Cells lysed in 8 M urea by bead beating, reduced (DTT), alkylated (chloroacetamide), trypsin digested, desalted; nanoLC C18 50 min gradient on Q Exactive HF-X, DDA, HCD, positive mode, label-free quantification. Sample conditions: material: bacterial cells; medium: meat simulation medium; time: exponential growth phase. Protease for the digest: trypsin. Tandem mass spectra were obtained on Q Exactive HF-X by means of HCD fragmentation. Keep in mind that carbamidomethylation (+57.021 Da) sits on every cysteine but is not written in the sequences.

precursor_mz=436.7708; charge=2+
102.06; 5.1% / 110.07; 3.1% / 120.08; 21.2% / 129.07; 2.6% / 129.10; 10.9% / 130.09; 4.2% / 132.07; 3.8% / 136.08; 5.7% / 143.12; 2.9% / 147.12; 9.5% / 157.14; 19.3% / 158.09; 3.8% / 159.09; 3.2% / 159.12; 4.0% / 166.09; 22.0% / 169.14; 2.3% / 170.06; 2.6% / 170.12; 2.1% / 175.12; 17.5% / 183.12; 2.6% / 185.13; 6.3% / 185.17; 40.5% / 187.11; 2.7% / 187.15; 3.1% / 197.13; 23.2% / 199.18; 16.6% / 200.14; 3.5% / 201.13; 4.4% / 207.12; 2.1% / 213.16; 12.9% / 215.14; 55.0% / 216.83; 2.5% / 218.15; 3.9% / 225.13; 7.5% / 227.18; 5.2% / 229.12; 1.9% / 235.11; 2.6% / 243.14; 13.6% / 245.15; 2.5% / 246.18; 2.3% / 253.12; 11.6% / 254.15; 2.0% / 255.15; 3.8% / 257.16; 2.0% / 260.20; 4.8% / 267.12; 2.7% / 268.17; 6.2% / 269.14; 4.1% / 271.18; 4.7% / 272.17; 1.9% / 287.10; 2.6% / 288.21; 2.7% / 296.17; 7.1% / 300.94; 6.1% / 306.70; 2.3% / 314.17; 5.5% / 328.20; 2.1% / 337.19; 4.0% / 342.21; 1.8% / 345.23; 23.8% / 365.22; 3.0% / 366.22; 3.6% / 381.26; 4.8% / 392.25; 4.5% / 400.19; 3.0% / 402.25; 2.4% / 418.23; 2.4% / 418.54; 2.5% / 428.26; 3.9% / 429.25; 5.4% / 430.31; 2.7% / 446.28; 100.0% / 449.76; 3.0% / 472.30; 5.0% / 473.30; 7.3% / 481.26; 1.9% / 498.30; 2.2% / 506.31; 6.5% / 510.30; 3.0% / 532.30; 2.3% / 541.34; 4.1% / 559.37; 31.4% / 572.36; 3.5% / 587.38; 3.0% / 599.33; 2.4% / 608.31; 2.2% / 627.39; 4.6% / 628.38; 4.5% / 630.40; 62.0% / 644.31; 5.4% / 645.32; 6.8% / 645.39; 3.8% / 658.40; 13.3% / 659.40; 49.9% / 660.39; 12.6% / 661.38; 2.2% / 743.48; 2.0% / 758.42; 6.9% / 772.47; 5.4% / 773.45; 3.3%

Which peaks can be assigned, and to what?
175.12  y1
288.21  y2
345.23  y3
446.28  y4
559.37  y5
630.40  y6
243.14  b2
314.17  b3
158.09  y1-NH3
271.18  y2-NH3
328.20  y3-NH3
429.25  y4-NH3
306.70  y6-H2O 2+
225.13  b2-H2O
296.17  b3-H2O
510.30  b5-H2O
102.06  a1
215.14  a2
428.26  precursor-NH3 2+
157.14  internal LA-CO
185.13  internal LA

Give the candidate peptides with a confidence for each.
ELAITGLR
Posterior probability: 99%
Competing matches: none close

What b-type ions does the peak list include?
b2 and b3.